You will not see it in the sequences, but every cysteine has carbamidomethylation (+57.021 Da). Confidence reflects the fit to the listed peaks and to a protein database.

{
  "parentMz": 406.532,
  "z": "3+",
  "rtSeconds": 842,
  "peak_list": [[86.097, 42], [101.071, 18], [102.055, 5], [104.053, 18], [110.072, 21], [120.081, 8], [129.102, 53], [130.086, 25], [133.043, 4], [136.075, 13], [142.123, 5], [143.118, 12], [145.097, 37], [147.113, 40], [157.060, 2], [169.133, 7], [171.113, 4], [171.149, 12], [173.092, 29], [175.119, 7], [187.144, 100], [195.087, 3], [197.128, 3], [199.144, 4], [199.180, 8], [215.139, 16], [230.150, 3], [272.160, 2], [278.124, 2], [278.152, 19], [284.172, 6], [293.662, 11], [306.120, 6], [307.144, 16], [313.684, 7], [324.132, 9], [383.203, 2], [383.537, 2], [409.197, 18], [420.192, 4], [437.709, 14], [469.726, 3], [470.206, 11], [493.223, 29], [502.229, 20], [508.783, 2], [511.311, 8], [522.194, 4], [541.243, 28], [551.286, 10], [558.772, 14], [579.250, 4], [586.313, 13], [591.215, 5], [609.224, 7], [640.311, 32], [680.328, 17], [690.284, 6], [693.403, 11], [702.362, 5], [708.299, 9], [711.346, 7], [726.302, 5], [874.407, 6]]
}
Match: TLEGHESSVMK (confidence 99%)
Mods: none | Molecular formula: C50H84N14O19S | Monoisotopic mass: 1216.5758 Da | Cleavages seen: 8 of 10 | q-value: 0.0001 | From protein: U3 small nucleolar RNA-associated protein 13 C-terminal domain-containing protein (NEZAVI_LOCUS5238, A0A9P0EAX9) | Organism: Nezara viridula | Precursor neutral mass: 1216.574 Da
Interpreted peaks: 86.097 L/I immonium | 102.055 E immonium | 104.053 M immonium | 110.072 H immonium | 129.102 y1-H2O | 130.086 y1-NH3 | 147.113 y1 | 187.144 a2 | 195.087 internal GH | 197.128 b2-H2O | 215.139 b2 | 278.152 y2 | 306.120 internal EGH-H2O | 324.132 internal EGH | 409.197 y7 2+ | 437.709 y8 2+ | 493.223 y9-H2O 2+ | 502.229 y9 2+ | 551.286 y5 | 558.772 y10 2+ | 680.328 y6 | 874.407 y8

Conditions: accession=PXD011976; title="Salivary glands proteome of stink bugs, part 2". Sample organism: Nezara viridula. Experimental condition: material: salivary glands; sex and stage: mature female; extract: soluble protein extract, trypsin digest. Digestion was done with trypsin. Recorded on Q Exactive Plus.